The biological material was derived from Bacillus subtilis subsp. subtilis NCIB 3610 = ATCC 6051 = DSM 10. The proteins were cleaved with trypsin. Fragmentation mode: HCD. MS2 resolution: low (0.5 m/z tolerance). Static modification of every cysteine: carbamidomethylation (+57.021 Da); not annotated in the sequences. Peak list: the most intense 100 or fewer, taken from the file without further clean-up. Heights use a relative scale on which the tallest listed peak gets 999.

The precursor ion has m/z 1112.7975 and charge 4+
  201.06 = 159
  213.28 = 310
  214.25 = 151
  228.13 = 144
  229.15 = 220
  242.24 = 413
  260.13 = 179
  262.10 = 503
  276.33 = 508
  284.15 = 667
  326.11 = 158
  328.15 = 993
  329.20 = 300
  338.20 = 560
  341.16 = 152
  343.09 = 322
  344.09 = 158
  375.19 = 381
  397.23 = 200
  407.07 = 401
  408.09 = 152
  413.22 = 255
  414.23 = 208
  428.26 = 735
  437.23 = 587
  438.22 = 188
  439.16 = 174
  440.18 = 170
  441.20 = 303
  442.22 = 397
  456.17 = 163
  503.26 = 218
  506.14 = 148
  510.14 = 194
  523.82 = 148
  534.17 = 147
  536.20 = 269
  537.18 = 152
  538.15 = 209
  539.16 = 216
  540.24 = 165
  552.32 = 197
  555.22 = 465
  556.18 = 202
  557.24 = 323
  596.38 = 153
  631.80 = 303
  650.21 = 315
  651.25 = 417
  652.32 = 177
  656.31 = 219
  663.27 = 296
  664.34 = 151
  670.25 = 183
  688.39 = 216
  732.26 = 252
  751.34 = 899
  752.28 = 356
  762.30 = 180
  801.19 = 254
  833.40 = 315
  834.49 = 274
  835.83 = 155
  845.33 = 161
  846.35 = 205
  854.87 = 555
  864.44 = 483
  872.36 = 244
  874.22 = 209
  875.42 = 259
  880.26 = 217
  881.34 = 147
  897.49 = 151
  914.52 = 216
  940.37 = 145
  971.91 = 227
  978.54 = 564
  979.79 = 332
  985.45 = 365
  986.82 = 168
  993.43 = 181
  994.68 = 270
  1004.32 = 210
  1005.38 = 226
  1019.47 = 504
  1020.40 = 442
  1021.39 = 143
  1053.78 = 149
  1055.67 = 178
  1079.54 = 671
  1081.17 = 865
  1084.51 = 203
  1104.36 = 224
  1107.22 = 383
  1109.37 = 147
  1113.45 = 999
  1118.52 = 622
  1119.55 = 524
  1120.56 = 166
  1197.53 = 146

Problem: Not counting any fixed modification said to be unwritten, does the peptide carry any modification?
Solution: No, there is none to report.

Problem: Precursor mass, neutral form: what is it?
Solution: 4447.161 Da, calculated as (m/z − 1.00728) × 4.

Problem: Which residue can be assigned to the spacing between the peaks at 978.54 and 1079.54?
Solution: It works out to 101.00, which fits threonine (T) (residue mass 101.05).

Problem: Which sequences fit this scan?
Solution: FNLKPMDSEEAILQMNMLGHNFFVFTNAETNLTNVVYR
Probability: 0.99

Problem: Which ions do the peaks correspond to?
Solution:
y2 +YR: 338.20
y3 +V: 437.23
y4 +V: 536.20
y5 +N: 650.21
y6 +T: 751.34
y7 +L: 864.44
y8 +N: 978.54
y9 +T: 1079.54
b2 +FN: 262.10
b3 +L: 375.19
b4 +K: 503.26
b7 +PMD: 846.35
b10^2 +SEE: 596.38
b11^2 +A: 631.80
y3 isotope: 438.22
y6 isotope: 752.28

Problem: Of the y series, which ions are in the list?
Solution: y2, y3, y4, y5, y6, y7, y8 and y9.

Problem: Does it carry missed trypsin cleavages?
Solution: No, none.

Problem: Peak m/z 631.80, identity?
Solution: The identity of the m/z 631.80 peak is b11^2: the first 11 residues (FNLKPMDSEEA), charge 2+.